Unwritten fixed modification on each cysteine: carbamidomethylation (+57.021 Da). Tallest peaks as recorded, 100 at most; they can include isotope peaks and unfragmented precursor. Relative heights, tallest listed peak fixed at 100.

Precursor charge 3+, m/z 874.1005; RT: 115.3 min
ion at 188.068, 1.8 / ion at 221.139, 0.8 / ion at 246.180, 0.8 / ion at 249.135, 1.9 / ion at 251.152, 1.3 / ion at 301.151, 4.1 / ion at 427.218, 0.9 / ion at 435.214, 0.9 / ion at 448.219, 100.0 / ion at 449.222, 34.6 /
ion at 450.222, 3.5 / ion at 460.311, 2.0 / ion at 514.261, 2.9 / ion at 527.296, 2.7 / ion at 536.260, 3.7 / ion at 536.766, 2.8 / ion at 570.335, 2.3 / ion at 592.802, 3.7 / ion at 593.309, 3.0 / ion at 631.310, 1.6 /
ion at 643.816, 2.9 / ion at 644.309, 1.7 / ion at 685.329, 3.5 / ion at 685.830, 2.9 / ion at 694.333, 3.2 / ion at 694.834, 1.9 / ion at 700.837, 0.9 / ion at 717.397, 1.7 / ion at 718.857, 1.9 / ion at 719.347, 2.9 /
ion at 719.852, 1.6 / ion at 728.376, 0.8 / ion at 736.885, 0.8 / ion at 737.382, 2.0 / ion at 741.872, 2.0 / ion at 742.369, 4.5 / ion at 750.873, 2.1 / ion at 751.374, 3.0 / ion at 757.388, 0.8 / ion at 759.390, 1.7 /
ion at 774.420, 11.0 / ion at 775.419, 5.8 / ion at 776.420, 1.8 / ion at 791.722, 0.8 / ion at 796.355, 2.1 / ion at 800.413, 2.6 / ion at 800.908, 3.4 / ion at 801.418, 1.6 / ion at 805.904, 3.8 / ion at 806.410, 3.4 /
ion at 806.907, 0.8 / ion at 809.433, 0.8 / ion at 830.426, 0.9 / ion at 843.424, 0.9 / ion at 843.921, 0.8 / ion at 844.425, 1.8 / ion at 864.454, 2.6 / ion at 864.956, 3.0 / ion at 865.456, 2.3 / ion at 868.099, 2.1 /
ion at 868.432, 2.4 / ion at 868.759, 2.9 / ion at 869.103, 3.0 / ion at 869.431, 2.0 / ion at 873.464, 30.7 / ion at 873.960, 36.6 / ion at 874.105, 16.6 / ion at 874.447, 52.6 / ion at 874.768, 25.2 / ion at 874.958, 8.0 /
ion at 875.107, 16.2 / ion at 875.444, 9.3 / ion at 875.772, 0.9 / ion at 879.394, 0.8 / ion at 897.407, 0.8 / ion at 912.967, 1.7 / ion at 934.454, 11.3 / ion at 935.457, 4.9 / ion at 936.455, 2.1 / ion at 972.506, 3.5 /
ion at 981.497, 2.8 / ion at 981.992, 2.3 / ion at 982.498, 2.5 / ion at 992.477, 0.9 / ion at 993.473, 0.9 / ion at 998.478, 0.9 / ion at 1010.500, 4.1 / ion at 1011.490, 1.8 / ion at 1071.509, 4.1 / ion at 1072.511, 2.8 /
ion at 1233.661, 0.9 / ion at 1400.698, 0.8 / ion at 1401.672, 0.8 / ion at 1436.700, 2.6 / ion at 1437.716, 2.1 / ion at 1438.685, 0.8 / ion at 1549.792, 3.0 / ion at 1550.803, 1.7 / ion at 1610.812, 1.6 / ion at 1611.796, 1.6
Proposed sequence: (ac)-HVWSHHALPITDLHCGFGGPLAR
Confidence: probable
Calculated mass: 2619.2917 Da
Error: -4.6 ppm
From protein: WD repeat-containing protein 18 (WDR18, Q9BV38)
Location: 166-188
Precursor neutral mass: 2619.280 Da
Explained peaks: 570.335: y6+ | 717.397: y7+ | 774.420: y8+ | 934.454: y9+ | 1071.509: y10+ | 536.260: y10++ | 592.802: y11++ | 1400.698: y13+ | 700.837: y13++ | 757.388: y14++ | 1610.812: y15+ | 805.904: y15++ | 897.407: b7+ | 1010.500: b8+ | 1436.700: b12+ | 718.857: b12++ | 1549.792: b13+ | 879.394: b7-H2O+ | 992.477: b8-H2O+ | 251.152: a2+ | 982.498: a8+ | 868.099: prec-H2O+++ | 874.105: prec+++ | 427.218: internal PITD | 536.766: y10++ 13C | 775.419: y8+ 13C | 776.420: y8+ 13C2 | 806.410: y15++ 13C | 806.907: y15++ 13C2 | 868.432: prec-H2O+++ 13C | 868.759: prec-H2O+++ 13C2 | 935.457: y9+ 13C | 936.455: y9+ 13C2 | 993.473: b8-H2O+ 13C | 1072.511: y10+ 13C | 1437.716: b12+ 13C | 1550.803: b13+ 13C

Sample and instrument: The sample analysed here came from Homo sapiens. Sample conditions: strain: K562; treatment: none (nuclear proteome); extract: nuclear extract, FASP digest; method: label-free, SAX fractionation; fraction: SAX pH 5. Enzyme: trypsin. Peptides were fragmented with HCD.